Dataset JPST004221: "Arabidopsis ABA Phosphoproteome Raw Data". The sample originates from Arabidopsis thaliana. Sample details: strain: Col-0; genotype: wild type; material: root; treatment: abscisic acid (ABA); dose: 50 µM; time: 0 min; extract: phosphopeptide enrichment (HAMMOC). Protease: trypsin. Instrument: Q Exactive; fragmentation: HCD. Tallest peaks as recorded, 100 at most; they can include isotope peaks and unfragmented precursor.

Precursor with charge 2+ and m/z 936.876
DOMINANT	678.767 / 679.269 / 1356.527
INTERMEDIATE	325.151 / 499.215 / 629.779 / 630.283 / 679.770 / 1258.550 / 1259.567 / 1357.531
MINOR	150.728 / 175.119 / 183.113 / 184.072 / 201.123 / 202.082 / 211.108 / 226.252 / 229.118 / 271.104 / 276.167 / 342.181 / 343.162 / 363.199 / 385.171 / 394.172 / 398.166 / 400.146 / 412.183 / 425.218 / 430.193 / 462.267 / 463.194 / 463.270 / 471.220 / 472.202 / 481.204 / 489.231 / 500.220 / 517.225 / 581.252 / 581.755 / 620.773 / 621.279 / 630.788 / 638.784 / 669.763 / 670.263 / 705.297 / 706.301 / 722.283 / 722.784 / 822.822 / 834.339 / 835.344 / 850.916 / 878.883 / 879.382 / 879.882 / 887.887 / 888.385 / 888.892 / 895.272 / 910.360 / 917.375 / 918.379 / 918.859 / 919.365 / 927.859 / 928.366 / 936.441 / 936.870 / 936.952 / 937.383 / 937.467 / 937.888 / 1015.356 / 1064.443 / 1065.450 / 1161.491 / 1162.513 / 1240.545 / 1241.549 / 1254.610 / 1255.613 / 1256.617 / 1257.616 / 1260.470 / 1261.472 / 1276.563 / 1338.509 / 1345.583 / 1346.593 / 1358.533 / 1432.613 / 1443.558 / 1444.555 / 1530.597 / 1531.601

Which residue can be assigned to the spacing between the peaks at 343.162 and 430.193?
Here the gap is 87.031, a match for serine (S) with its residue mass of 87.032.

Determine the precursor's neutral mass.
Applying (m/z − 1.00728) × 2 yields 1871.737 Da.

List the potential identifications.
EVNSSPPFT[Phospho]EY[Phospho]VSTR
Confidence in the match: 99%

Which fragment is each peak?
y10(2+): 678.77
y10(2+) iso1: 679.27
y10: 1356.53
y10-98(2+): 629.78
y10 iso1: 1357.53
y10-98: 1258.55
y10-98(2+) iso1: 630.28
y10(2+) iso2: 679.77
b5-18: 499.22
b3-18: 325.15
y9-98: 1161.49
y10 iso2: 1358.53
b3: 343.16
b5: 517.23
y3: 363.20
y4: 462.27
y10-98(2+) iso2: 630.79
a2: 201.12
y6: 834.34
y7-98: 917.38
y5: 705.30
b4-18: 412.18
internal NS: 202.08
b2: 229.12
y11(2+): 722.28
y11: 1443.56
b2-18: 211.11
y8-98: 1064.44
b4: 430.19
y13(2+): 822.82
y11(2+) iso1: 722.78
y12: 1530.60
precursor-98(2+): 887.89
b5-18 iso1: 500.22
precursor-98(2+) iso1: 888.39
y11-98: 1345.58
y9-98(2+): 581.25
y1: 175.12
y10-18(2+): 669.76
y8-98 iso1: 1065.45
y7-98 iso1: 918.38
precursor-17(2+): 928.37
internal NS-18: 184.07
y11 iso1: 1444.56
y7: 1015.36
y10-18: 1338.51
y12-98: 1432.61
y9-98(2+) iso1: 581.76
y11-98 iso1: 1346.59
y12 iso1: 1531.60
y10-18(2+) iso1: 670.26
internal PPF: 342.18
a5: 489.23
y2: 276.17
internal PPFT[Phospho]EY[Phospho]: 895.27
precursor-98(2+) iso2: 888.89
y6 iso1: 835.34
y4 iso1: 463.27
y5 iso1: 706.30

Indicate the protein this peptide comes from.
cyclin-dependent kinase (AN1_LOCUS18640, A0A654FQU0), residues 148 to 162; number of other genes with the same peptide: 4.